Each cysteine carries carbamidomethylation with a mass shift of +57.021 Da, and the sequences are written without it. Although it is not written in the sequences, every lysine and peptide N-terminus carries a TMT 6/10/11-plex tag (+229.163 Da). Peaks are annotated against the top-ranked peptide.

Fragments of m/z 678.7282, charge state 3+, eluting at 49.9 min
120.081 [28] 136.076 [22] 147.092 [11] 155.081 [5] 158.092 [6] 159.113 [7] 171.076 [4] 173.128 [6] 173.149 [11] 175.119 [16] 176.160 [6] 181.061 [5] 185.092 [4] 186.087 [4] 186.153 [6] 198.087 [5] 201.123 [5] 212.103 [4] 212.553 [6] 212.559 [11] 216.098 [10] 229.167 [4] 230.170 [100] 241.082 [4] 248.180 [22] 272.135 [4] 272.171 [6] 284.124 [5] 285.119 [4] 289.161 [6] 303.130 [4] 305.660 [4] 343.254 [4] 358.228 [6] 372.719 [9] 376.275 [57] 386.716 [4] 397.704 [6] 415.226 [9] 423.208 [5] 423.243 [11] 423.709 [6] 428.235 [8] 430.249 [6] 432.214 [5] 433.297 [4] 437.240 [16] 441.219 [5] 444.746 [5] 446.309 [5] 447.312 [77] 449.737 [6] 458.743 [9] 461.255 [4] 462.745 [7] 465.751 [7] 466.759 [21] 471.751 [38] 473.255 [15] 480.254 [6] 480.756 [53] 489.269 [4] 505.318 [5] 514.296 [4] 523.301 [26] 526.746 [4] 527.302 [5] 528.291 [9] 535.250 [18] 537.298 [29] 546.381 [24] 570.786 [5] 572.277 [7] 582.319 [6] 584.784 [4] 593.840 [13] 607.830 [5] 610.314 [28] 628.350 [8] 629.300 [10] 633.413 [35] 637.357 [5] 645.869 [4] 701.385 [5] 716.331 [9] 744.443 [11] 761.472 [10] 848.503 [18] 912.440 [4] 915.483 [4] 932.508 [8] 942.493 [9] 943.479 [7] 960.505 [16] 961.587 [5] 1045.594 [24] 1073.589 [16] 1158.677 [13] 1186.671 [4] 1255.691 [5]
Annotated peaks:
- 376.275: y1 +K
- 447.312: y2 +A
- 546.381: y3 +V
- 633.413: y4 +S
- 761.472: y5 +Q
- 848.503: y6 +S
- 961.587: y7 +L
- 386.716: b5^2
- 437.240: b6^2 +T
- 960.505: b7 +S
- 480.756: b7^2
- 1073.589: b8 +L
- 537.298: b8^2
- 1186.671: b9 +L
- 593.840: b9^2
- 637.357: b10^2 +S
- 701.385: b11^2 +Q
- 744.443: y5-17
- 428.235: b6-18^2
- 942.493: b7-18
- 943.479: b7-17
- 471.751: b7-18^2
- 528.291: b8-18^2
- 1255.691: b10-18
- 628.350: b10-18^2
- 932.508: a7
- 1045.594: a8
- 1158.677: a9
- 173.128: internal SL-28
- 198.087: internal NT-18
- 201.123: internal SL
- 216.098: internal NT
- 285.119: internal SQS-18
- 303.130: internal SQS
- 230.170: intact tag
Match: RGNNTTSLLSQSVAK
Conf.: 0.99
Lower-ranked matches: n/a
Modifications: only the fixed ones
Elemental formula: C80[13C]8H154N24[15N]2O28
Error: -0.4 ppm
Backbone bonds with an ion: 10 of 14
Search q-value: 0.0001
Stretches of unproven order: R1-T5

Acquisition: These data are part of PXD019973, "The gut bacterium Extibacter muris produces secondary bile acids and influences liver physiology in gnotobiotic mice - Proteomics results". The sample analysed here came from Mus musculus. Liver lysed in urea/CHAPS buffer, desalted, TMT-10-plex labelled; nano-UPLC (C18, 150 min gradient) on Q Exactive HF; search against mouse UniProt in ProteomeDiscoverer 2.2. Recorded for this sample: material: liver. Digestion: trypsin. Instrument = Q Exactive HF.